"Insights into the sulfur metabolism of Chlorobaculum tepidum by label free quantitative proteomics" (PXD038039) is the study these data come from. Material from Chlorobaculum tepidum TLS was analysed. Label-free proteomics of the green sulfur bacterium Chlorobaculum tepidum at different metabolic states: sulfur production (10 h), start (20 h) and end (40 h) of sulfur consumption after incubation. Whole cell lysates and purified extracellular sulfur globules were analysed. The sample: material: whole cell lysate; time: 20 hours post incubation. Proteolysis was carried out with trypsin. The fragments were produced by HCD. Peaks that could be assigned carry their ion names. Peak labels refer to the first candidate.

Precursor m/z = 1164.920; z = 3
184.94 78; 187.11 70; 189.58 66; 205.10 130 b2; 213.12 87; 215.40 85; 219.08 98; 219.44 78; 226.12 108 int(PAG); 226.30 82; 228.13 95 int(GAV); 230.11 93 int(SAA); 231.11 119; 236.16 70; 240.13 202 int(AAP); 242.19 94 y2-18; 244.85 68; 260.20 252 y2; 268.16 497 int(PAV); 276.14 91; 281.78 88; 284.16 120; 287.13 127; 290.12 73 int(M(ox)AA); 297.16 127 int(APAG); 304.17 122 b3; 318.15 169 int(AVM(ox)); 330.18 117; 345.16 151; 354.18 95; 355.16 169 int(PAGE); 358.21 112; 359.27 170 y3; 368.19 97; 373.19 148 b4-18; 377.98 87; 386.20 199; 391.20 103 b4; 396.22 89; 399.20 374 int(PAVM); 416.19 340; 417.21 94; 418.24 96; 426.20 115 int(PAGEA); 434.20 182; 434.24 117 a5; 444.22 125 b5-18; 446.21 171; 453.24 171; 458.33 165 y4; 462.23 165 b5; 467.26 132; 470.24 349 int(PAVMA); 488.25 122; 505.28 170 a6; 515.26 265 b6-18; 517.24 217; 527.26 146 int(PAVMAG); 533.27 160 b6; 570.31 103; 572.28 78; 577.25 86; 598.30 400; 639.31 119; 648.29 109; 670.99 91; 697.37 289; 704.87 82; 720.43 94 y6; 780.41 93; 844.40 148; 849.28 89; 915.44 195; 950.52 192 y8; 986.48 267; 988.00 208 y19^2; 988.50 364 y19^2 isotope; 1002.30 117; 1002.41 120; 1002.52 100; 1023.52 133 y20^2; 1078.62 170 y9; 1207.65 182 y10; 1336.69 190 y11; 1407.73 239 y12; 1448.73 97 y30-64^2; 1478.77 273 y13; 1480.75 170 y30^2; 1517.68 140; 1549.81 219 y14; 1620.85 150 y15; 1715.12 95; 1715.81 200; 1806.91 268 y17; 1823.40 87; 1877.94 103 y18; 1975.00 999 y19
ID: FGVSAAPAVMAGAVM(ox)AAPAGEAAAAEEKTEFDVVLK
Est. probability: 0.55
Alternative assignments: FGVSAAPAVM(ox)AGAVMAAPAGEAAAAEEKTEFDVVLK [0.40]
Precursor neutral mass: 3491.738 Da